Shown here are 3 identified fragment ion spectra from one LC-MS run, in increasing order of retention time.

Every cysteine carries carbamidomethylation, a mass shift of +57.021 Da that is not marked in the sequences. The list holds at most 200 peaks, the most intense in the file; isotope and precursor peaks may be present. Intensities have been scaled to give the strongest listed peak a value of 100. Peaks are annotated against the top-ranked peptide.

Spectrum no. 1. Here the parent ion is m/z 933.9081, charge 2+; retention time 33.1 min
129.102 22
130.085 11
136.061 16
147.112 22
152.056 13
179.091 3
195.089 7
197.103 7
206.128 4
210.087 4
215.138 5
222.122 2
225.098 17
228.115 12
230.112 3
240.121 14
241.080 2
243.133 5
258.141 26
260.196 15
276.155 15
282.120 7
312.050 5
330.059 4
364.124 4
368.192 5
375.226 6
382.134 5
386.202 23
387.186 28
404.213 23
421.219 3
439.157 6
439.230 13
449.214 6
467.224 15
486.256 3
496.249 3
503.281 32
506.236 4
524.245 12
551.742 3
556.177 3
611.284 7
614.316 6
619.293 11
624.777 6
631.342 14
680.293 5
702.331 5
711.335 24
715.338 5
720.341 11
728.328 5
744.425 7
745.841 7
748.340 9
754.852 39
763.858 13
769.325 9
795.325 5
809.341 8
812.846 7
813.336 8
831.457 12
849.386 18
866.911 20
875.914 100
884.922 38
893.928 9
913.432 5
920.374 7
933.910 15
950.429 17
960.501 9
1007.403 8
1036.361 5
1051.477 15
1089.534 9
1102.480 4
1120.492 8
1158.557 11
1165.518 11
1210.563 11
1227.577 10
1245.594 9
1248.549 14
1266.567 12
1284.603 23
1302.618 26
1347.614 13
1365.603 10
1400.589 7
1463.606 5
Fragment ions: 147.11 is y1+ +K; 276.16 is y2+ +E; 404.21 is y3+ +Q; 503.28 is y4+ +V; 631.34 is y5+ +Q; 744.43 is y6+ +L; 831.46 is y7+ +S; 960.50 is y8+ +E; 1089.53 is y9+ +E; 1400.59 is y12+ +GSS[Phospho]; 769.33 is y13++ +H; 812.85 is y14++ +S; 243.13 is b2+ +LE; 467.22 is b4+ +SH; 524.25 is b5+ +G; 611.28 is b6+ +S; 1036.36 is b9+ +S[Phospho]EE; 1463.61 is b13+; 129.10 is y1-H2O+; 130.09 is y1-NH3+; 258.14 is y2-H2O+; 386.20 is y3-H2O+; 387.19 is y3-NH3+; 486.26 is y4-NH3+; 614.32 is y5-NH3+; 1158.56 is y10-H3PO4+; 1245.59 is y11-H3PO4+; 1302.62 is y12-H3PO4+; 720.34 is y13-H3PO4++; 763.86 is y14-H3PO4++; 449.21 is b4-H2O+; 506.24 is b5-H2O+; 680.29 is b7-H3PO4+; 809.34 is b8-H3PO4+; 1266.57 is b12-H3PO4+; 215.14 is a2+; 439.23 is a4+; 496.25 is a5+; 884.92 is precursor-H3PO4++; 933.91 is precursor++; 195.09 is int(HG); 197.10 is int(SH-CO); 225.10 is int(SH); 282.12 is int(SHG)
Sequence: LESHGSS[Phospho]EESLQVQEK (fairly confident, 95%)
Mods: phosphorylation on S7
Cleavages seen: 14 of 15
Order not fixed by the main ion series: L1-E2

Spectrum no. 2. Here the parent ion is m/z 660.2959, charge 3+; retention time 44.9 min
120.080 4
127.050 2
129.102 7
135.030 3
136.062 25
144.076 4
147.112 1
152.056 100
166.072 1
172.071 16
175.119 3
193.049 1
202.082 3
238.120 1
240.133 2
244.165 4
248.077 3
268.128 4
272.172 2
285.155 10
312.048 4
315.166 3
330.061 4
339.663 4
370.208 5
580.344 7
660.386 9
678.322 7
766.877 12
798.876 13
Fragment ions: 147.11 is y1+ +K; 244.17 is y2+ +P; 678.32 is y6+; 339.66 is y6++; 172.07 is b2+ +NG; 285.16 is b3+ +I; 129.10 is y1-H2O+; 370.21 is y4-H3PO4+; 580.34 is y6-H3PO4+; 798.88 is y16-H3PO4++; 268.13 is b3-NH3+; 144.08 is a2+; 120.08 is immonium F
Sequence: NGIGPM[Oxidation]GHSEFSAPIGS[Phospho]PK (fairly confident, 90%)
Mods: oxidation on M6 and phosphorylation on S17
Cleavages seen: 5 of 18
Order not fixed by the main ion series: N1-G2, G4-A13, P14-S17

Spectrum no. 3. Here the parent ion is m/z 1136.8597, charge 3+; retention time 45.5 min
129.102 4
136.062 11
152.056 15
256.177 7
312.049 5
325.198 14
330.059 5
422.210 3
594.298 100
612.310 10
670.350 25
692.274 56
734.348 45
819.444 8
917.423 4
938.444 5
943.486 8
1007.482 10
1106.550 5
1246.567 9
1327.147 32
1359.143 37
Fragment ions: 422.21 is y4+; 734.35 is y7+ +PTN; 1007.48 is y10+ +SSV; 1106.55 is y11+ +V; 1246.57 is y25++; 1359.14 is y27++ +PK; 256.18 is b2+ +RV; 692.27 is b6+; 917.42 is b8+ +PK; 129.10 is y1-H2O+; 670.35 is y7-CH4SO+; 943.49 is y10-CH4SO+; 1327.15 is y27-CH4SO++; 325.20 is b3-H3PO4+; 594.30 is b6-H3PO4+; 819.44 is b8-H3PO4+; 938.44 is b19-H3PO4++
Sequence: RVS[Phospho]GPDPKPGSNCSPAQSALSEVSSVPTNGM[Oxidation]AK (fairly confident, 90%)
Mods: phosphorylation on S3 and oxidation on M31
Cleavages seen: 7 of 32
Order not fixed by the main ion series: R1-V2, S3-D6, P7-K8, P9-E22, S24-V26, P27-N29, G30-K33

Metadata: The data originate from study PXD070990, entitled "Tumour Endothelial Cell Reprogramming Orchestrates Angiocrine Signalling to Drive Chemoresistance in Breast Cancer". The sample comes from Mus musculus. Cells lysed in 8 M urea, reduced, alkylated, trypsin-bead digested, C18 desalted; phosphopeptides enriched with TiO2; label-free LC-MS/MS on Q Exactive, Mascot search, Pescal quantification. The sample: strain: MMTV-PyMT tumour-derived cancer cells; material: cultured tumour epithelial cells; time: 2 days; extract: phosphopeptides (TiO2 enrichment). The digesting enzyme was trypsin. Data were collected on Q Exactive.